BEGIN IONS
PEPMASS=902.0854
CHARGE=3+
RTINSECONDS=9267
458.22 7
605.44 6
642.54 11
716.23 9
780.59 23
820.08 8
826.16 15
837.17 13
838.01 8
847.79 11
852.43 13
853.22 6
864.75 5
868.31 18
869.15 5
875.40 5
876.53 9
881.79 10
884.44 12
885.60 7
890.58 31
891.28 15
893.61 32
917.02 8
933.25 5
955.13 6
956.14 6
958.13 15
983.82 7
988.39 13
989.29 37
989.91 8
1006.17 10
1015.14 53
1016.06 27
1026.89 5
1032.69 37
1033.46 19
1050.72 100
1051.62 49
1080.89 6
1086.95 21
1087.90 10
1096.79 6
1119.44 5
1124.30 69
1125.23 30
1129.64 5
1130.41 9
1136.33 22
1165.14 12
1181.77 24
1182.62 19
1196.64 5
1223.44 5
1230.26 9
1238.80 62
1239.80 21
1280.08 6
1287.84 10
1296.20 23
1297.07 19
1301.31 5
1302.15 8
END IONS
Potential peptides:
1. IDNDFANELIEFSTGYEHGEYIK | almost certain
Modifications: none
Cleavages seen: 14 of 22
Order not shown by the fragments: T14-Y16, E17-K23
Ion assignments: 1050.72 is y18++ | 1124.30 is y19++ | 1238.80 is y21++ | 1015.14 is y17++ | 1032.69 is b9 | 893.61 is y15++ | 1181.77 is y20++ | 780.59 is y13++ | 1296.20 is y22++ | 958.13 is y16++ | 826.16 is y21+++ | 837.17 is y14++ | 884.44 is y15-H2O++ | 642.54 is y11++ | 1006.17 is y17-H2O++ | 716.23 is y12++ | 458.22 is b4 | 605.44 is b5 | 875.40 is y7 | 1196.64 is y10

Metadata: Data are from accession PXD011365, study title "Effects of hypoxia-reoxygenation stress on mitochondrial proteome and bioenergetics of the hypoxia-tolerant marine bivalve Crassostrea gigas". The sample is from Magallana gigas. The sample: material: gill mitochondria; extract: phosphoprotein-enriched mitochondrial proteins. Proteolysis: trypsin. Fragmentation | CID. MS2 resolution: low (0.5 m/z tolerance).